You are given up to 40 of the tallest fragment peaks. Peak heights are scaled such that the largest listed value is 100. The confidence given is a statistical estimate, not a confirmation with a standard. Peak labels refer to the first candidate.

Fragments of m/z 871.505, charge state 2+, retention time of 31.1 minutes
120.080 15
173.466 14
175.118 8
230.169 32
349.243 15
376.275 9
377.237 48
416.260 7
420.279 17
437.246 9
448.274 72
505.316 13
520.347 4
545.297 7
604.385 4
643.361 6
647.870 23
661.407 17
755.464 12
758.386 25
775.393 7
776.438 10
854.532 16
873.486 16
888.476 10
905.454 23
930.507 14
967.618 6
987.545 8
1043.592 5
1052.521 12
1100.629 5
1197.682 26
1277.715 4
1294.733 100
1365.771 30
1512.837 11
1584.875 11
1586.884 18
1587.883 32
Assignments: 120.080 Imm-F | 175.118 y1 | 230.169 whole tag | 349.243 a1 | 377.237 b1 | 416.260 y3 | 420.279 a2 | 448.274 b2 | 520.347 internal-PPLVI | 545.297 y4 | 647.870 y11^2 | 755.464 b5 | 775.393 y6 | 854.532 b6 | 888.476 y7 | 967.618 b7 | 987.545 y8 | 1100.629 y9 | 1197.682 y10 | 1277.715 y11-17 | 1294.733 y11 | 1365.771 y12
Leading candidate: [TMT6plex]-FAPPLVITEEQLR
Probability: 99%
Next best: nothing close
PTMs: a TMT 6/10/11-plex tag on the N-terminus | Molecular formula: C78[13C]4H133N18[15N]O22 | Explained intensity: 66% | Cleavages seen: 10 of 12 | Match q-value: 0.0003 | Observed mass: 1740.995 Da | Residues the ladder does not order: T8-E9, Q11-L12

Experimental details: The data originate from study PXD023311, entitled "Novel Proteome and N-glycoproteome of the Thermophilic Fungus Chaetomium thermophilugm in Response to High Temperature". Material from Thermochaetoides thermophila was analysed. Recorded for this sample: strain: CGMCC 3.17990; material: mycelium; medium: CCM medium; time: 3 days growth; temperature: 30, 50 and 55 °C mixed in one TMT set; fraction: 8. Digest: trypsin. MS/MS on Q Exactive Plus, fragmentation by HCD.